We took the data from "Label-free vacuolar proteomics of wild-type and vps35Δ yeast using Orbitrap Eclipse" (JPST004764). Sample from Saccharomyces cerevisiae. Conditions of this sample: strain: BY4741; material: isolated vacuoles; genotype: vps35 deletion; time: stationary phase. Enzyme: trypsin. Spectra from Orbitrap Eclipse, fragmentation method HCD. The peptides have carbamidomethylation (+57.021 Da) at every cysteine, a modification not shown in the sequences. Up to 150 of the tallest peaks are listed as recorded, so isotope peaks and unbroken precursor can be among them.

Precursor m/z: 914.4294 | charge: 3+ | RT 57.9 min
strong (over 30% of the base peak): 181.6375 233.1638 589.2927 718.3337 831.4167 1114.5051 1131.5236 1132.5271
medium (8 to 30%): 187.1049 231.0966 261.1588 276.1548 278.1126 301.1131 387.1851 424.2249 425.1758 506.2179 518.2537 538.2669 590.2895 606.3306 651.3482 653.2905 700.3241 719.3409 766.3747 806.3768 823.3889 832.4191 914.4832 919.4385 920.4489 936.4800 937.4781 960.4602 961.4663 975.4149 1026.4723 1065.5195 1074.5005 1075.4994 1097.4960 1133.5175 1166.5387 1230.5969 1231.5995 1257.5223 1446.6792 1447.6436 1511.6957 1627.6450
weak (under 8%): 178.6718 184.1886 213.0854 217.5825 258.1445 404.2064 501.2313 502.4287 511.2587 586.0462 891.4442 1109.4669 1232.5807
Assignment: IFYNLDGIETETDVGNEIEANQEK - confident, 99%
Mass error: -1.9 ppm
Bonds covered: 18 of 23
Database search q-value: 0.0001
Order not shown by the fragments: I1-F2, T10-E11, T12-D13, N21-Q22, E23-K24
Ions assigned:
- 276.1548: y2
- 518.2537: y4
- 589.2927: y5
- 718.3337: y6
- 831.4167: y7
- 960.4602: y8
- 1074.5005: y9
- 1131.5236: y10
- 1230.5969: y11
- 1446.6792: y13
- 261.1588: b2
- 424.2249: b3
- 538.2669: b4
- 651.3482: b5
- 766.3747: b6
- 823.3889: b7
- 936.4800: b8
- 1065.5195: b9
- 1511.6957: b13
- 258.1445: y2-18
- 387.1851: y3-17
- 501.2313: y4-17
- 700.3241: y6-18
- 1114.5051: y10-17
- 806.3768: b7-17
- 233.1638: a2
- 213.0854: internal-ET-18
- 231.0966: internal-ET
- 278.1126: internal-YN
- 301.1131: internal-GNE
- 719.3409: y6 iso1
- 832.4191: y7 iso1
- 937.4781: b8 iso1
- 961.4663: y8 iso1
- 1075.4994: y9 iso1
- 1132.5271: y10 iso1
- 1231.5995: y11 iso1